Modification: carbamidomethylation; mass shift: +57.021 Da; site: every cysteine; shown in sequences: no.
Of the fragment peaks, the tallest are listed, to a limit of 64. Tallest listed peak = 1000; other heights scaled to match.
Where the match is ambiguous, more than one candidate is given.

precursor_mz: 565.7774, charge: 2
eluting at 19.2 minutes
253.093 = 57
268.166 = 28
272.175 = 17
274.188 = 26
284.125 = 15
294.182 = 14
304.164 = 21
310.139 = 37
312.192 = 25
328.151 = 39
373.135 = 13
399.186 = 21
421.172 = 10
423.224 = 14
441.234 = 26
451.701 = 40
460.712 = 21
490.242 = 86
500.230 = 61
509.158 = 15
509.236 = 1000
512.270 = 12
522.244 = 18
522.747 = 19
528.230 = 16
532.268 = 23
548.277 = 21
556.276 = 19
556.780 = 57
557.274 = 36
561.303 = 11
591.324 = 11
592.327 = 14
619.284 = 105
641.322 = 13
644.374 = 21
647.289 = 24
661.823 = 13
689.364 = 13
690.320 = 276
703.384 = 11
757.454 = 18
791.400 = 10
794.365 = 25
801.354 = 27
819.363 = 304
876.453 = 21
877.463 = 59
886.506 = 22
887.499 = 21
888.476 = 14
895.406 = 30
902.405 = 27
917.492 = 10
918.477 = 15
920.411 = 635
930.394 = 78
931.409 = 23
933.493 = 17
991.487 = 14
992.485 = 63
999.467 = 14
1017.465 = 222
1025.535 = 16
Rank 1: LPTEAEWER
Probability: 0.99
PTMs: none; Calculated mass: 1129.5404 Da; Precursor error: -0.1 ppm; Matched intensity: 76%; Protein's organism: Myxococcus xanthus; Order not shown by the fragments: E8-R9
Labelled peaks:
294.182 → b3-H2O
304.164 → y2
310.139 → internal PTE-H2O
312.192 → b3
328.151 → internal PTE
399.186 → internal PTEA
423.224 → b4-H2O
441.234 → b4
451.701 → y7-H2O++
460.712 → y7++
490.242 → y3
500.230 → y8-H2O++
509.236 → y8++
512.270 → b5
528.230 → internal PTEAE
619.284 → y4
641.322 → b6
690.320 → y5
801.354 → y6-H2O
819.363 → y6
902.405 → y7-H2O
920.411 → y7
1017.465 → y8

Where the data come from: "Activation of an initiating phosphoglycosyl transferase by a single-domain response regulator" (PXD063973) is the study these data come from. The origin of the sample is Myxococcus xanthus DK 1622. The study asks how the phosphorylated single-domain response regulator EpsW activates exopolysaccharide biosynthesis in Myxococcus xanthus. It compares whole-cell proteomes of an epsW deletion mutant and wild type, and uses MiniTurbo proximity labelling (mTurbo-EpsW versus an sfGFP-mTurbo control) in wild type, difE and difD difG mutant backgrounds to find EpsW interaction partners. Sample details: strain: DK1622 background; material: cells. Proteolytic enzyme: trypsin. Instrument = Orbitrap Exploris 480; fragmentation = HCD.